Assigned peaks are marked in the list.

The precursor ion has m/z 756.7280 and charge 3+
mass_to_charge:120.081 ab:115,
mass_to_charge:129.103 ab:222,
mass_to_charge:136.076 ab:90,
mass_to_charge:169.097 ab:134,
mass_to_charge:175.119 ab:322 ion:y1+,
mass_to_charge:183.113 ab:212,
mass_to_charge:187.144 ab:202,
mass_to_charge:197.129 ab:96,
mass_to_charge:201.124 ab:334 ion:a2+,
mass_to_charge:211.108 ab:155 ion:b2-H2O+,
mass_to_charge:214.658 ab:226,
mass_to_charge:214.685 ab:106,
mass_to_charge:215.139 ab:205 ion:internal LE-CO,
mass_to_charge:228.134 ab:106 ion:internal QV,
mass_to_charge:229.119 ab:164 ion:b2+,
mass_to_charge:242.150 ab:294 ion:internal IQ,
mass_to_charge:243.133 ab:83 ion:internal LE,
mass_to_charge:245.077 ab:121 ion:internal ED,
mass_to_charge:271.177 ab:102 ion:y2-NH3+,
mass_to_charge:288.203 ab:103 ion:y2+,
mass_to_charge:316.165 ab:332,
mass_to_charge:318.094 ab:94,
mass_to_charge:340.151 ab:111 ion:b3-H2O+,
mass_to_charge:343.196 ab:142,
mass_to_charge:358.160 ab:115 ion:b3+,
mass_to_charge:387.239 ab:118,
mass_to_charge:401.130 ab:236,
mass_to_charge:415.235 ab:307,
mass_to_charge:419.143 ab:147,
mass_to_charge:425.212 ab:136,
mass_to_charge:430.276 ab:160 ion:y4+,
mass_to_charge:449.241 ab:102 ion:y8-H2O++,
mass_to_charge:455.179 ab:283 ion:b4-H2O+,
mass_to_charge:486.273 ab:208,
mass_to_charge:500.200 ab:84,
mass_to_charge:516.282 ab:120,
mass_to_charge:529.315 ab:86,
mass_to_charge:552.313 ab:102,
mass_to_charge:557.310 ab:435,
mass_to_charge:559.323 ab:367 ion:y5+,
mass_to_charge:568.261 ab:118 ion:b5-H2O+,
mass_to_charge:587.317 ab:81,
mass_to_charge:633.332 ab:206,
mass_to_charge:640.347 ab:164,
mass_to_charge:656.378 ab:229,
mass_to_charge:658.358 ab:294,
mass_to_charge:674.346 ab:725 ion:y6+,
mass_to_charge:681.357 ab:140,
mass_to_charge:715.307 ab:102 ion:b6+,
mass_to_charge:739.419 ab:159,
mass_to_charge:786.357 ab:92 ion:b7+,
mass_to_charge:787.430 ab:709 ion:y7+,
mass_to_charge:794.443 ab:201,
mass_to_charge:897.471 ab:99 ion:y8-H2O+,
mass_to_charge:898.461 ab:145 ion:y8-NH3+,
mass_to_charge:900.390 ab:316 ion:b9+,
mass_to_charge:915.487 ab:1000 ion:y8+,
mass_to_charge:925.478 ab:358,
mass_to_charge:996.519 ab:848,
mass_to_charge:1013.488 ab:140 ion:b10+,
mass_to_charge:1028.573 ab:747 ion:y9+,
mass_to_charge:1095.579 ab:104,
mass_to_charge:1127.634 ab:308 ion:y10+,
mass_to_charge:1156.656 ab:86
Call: EVEDLEAGGIQVIQIDEAALR [confident]
Molecular formula: C97H162N26O36; Monoisotopic mass: 2267.1645 Da; Precursor mass error: -1.0 ppm; Intensity explained: 53%; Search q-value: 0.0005; Observed mass: 2267.162 Da; Residues the ladder does not order: E1-V2, D4-E6

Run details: The sample is from Brachypodium distachyon. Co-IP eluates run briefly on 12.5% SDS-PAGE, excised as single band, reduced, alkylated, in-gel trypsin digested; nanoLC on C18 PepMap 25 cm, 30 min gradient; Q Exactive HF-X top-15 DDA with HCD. Proteins were subjected to digestion with trypsin. Fragment peaks have been charge-reduced to 1+ wherever their charge could be determined.